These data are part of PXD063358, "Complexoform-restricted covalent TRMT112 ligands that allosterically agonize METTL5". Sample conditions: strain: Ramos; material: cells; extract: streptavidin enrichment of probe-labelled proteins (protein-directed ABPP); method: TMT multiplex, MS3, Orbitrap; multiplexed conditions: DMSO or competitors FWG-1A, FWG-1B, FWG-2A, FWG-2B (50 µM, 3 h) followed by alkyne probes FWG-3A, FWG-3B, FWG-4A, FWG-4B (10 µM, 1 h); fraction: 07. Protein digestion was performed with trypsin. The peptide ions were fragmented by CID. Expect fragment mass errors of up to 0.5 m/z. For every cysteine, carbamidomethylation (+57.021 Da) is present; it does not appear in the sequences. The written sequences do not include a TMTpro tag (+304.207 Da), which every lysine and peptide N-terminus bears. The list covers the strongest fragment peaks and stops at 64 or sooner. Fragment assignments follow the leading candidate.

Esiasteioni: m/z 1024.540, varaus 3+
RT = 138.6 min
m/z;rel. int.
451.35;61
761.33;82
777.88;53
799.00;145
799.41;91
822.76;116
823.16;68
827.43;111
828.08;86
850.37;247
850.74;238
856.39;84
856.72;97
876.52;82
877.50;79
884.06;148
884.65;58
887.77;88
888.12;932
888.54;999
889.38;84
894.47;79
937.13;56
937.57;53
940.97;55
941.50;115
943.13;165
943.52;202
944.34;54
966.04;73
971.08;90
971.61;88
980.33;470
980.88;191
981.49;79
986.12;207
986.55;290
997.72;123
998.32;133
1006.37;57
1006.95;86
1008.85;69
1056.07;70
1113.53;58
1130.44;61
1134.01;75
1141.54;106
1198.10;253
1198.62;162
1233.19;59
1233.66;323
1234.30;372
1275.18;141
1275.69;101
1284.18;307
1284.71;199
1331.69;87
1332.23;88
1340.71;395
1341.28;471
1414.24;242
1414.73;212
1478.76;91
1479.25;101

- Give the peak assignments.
  777.88: b8++, 827.43: b9++ +V, 884.06: b10++ +L, 941.50: b11++ +D, 1056.07: b13++ +ND, 1141.54: b16++ +GGG, 1198.10: b17++ +L, 1233.66: b18++ +A, 1284.18: b19++ +T, 1340.71: b20++ +I, 1414.24: b21++ +F, 1479.25: b22++ +E, 943.52: y10-H2O+, 1275.18: b19-H2O++, 1331.69: b20-H2O++, 944.34: y10-H2O+ iso1

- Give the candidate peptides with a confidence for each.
  1. TKPM(+15.99)LETEVLDNDGGGLATIFEP, 0.99

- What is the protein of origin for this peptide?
  Exportin-5 (XPO5, Q9HAV4), residues 1182 to 1204.

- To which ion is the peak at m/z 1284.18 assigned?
  m/z 1284.18, ion b19++, the first 19 residues (TKPMLETEVLDNDGGGLAT), charge 2+.

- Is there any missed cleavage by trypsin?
  It has none.